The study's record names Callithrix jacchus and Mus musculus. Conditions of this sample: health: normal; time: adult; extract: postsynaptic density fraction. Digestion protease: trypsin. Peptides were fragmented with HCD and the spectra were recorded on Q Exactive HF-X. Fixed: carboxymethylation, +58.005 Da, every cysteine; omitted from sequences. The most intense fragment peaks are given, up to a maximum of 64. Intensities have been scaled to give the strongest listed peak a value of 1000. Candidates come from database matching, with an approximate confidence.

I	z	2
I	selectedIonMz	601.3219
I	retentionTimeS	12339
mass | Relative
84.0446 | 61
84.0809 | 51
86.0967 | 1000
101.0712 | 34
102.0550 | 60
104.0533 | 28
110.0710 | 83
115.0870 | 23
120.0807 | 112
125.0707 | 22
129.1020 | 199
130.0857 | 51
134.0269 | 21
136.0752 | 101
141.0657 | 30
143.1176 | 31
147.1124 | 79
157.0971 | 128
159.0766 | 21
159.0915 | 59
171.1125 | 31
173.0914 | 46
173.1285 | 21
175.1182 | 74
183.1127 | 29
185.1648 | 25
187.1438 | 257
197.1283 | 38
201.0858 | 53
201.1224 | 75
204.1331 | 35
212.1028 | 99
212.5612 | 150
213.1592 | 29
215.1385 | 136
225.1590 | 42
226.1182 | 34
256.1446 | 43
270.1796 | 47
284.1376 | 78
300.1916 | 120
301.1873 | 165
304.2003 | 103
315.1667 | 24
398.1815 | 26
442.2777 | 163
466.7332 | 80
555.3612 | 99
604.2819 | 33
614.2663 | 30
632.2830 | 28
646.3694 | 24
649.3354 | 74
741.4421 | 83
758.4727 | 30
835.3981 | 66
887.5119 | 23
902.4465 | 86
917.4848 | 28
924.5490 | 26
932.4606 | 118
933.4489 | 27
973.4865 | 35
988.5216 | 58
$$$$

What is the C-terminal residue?
K = lysine.

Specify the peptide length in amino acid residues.
Residues: 11.

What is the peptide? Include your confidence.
{"GVLPWNSFPGK": 0.99}

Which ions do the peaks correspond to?
84.0809 (imm(K-17)); 86.0967 (imm(L/I)); 120.0807 (imm(F)); 129.1020 (a2); 130.0857 (y1-17); 147.1124 (y1); 157.0971 (b2); 159.0915 (imm(W)); 185.1648 (int VL-28); 204.1331 (y2); 213.1592 (int VL); 256.1446 (int PW-28); 270.1796 (b3); 284.1376 (int PW); 301.1873 (y3); 398.1815 (int PWN); 466.7332 (y8(2+)); 632.2830 (int PWNSF); 649.3354 (y6); 835.3981 (y7); 932.4606 (y8)

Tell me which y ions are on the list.
y1, y2, y3, y6, y7 and y8.